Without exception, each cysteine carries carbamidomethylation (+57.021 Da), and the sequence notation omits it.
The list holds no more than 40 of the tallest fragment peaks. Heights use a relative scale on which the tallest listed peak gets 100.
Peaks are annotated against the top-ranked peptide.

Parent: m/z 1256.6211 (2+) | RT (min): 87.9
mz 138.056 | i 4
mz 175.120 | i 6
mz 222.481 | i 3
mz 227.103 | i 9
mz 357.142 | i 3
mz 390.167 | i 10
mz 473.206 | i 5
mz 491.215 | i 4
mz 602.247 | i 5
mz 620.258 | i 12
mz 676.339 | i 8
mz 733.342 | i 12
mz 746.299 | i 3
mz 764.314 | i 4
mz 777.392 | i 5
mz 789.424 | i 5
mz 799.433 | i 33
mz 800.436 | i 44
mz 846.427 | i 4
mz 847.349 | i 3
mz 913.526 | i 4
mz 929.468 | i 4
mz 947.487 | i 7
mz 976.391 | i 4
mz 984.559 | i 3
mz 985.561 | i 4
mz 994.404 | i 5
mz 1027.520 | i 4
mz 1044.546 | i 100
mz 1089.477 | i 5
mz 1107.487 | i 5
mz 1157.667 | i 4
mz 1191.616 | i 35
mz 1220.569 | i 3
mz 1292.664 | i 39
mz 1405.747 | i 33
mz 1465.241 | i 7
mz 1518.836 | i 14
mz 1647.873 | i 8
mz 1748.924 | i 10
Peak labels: 175.120 is y1 | 676.339 is y7 | 789.424 is y8 | 947.487 is y10 | 1044.546 is y11 | 1191.616 is y12 | 1292.664 is y13 | 1405.747 is y14 | 1518.836 is y15 | 1647.873 is y16 | 1748.924 is y17 | 764.314 is b7 | 994.404 is b9 | 1107.487 is b10 | 1220.569 is b11 | 1027.520 is y11-NH3 | 357.142 is b4-H2O | 746.299 is b7-H2O | 847.349 is b8-H2O | 976.391 is b9-H2O | 1089.477 is b10-H2O | 227.103 is internal EP | 390.167 is internal PEY | 491.215 is internal PEYT | 620.258 is internal PEYTE | 733.342 is internal PEYTEI
Rank 1: GTSEPEYTEILTFPGTLGSQASAR (probable)
Modifications: none; Theoretical neutral mass: 2511.2129 Da

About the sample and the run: Species sampled: Homo sapiens. The digestion used trypsin. Fragmentation used: HCD.